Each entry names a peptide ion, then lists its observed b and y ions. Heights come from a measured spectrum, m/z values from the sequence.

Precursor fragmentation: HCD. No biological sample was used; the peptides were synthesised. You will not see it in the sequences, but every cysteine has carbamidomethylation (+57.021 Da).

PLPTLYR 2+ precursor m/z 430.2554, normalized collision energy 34
175.119 (88) [y1]
211.144 (164) [b2]
276.661 (1) [y4^2+]
325.187 (257) [y5^2+]
338.182 (31) [y2]
381.729 (5) [y6^2+]
409.245 (2) [b4]
451.266 (93) [y3]
552.314 (178) [y4]
649.367 (999) [y5]
762.451 (46) [y6]

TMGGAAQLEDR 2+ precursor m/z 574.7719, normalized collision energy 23
175.119 (25) [y1]
233.095 (314) [b2]
290.117 (56) [b3]
290.146 (38) [y2]
347.138 (27) [b4]
366.188 (2) [y6^2+]
401.706 (5) [y7^2+]
418.175 (70) [b5]
419.188 (75) [y3]
430.217 (6) [y8^2+]
458.728 (142) [y9^2+]
489.213 (27) [b6]
524.248 (101) [y10^2+]
532.273 (100) [y4]
617.271 (24) [b7]
660.331 (118) [y5]
730.355 (17) [b8]
731.368 (227) [y6]
802.405 (61) [y7]
859.427 (98) [y8]
916.448 (999) [y9]
974.425 (8) [b10]
1047.489 (11) [y10]

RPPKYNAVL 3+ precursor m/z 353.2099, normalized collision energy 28
132.102 (999) [y1]
254.161 (277) [b2]
351.214 (126) [b3]
378.711 (234) [b6^2+]
414.230 (272) [b7^2+]
463.764 (140) [b8^2+]
479.309 (158) [b4]
642.372 (99) [b5]
756.415 (125) [b6]
827.452 (123) [b7]

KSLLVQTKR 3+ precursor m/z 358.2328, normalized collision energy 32
175.119 (999) [y1]
303.214 (195) [y2]
316.198 (46) [y5^2+]
329.218 (73) [b3]
372.740 (47) [y6^2+]
404.262 (420) [y3]
442.302 (136) [b4]
532.320 (615) [y4]
541.371 (37) [b5]
631.389 (571) [y5]
744.473 (421) [y6]

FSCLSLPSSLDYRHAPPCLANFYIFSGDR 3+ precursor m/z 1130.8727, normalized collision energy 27
175.119 (222) [y1]
235.108 (40) [b2]
395.138 (250) [b3]
508.222 (104) [b4]
581.268 (56) [y5]
595.254 (129) [b5]
708.339 (121) [b6]
780.369 (51) [y13^2+]
828.896 (716) [y14^2+]
867.917 (164) [b15^2+]
916.443 (77) [b16^2+]
1092.526 (298) [y18^2+]
1092.539 (298) [b10]
1118.526 (59) [y9]
1189.564 (66) [y10]
1293.613 (81) [y22^2+]
1342.140 (999) [y23^2+]
1442.198 (204) [y25^2+]
1559.731 (55) [y13]
1656.784 (87) [y14]
1734.827 (148) [b15]

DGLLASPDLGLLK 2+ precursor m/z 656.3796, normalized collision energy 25
147.113 (111) [y1]
260.197 (83) [y2]
286.140 (999) [b3]
399.224 (373) [b4]
470.261 (252) [b5]
543.386 (57) [y5]
557.293 (134) [b6]
755.466 (486) [y7]
842.498 (826) [y8]
913.535 (931) [y9]
1026.619 (418) [y10]

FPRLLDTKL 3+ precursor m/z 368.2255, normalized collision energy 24
132.102 (127) [y1]
201.118 (15) [b3^2+]
257.660 (11) [b4^2+]
260.197 (55) [y2]
361.245 (159) [y3]
371.716 (22) [b6^2+]
401.230 (17) [b3]
429.774 (48) [y7^2+]
476.271 (74) [y4]
478.300 (999) [y8^2+]
514.314 (42) [b4]
589.356 (13) [y5]
627.398 (10) [b5]
742.425 (38) [b6]
843.472 (17) [b7]

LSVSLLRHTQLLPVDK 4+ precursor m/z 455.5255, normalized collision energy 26
147.113 (61) [y1]
201.123 (86) [b2]
229.634 (55) [y4^2+]
262.140 (138) [y2]
286.176 (8) [y5^2+]
361.208 (20) [y3]
379.224 (40) [b10^3+]
416.919 (27) [b11^3+]
457.271 (29) [y8^2+]
458.261 (485) [y4]
478.293 (9) [y12^3+]
504.303 (22) [b9^2+]
507.303 (120) [y13^3+]
540.326 (343) [y14^3+]
568.333 (347) [b10^2+]
569.337 (999) [y15^3+]
571.345 (65) [y5]
603.851 (41) [y10^2+]
624.875 (251) [b11^2+]
660.393 (66) [y11^2+]
681.417 (25) [b12^2+]
684.429 (83) [y6]
716.935 (63) [y12^2+]
760.451 (483) [y13^2+]
812.488 (24) [y7]
913.535 (7) [y8]
1248.742 (8) [b11]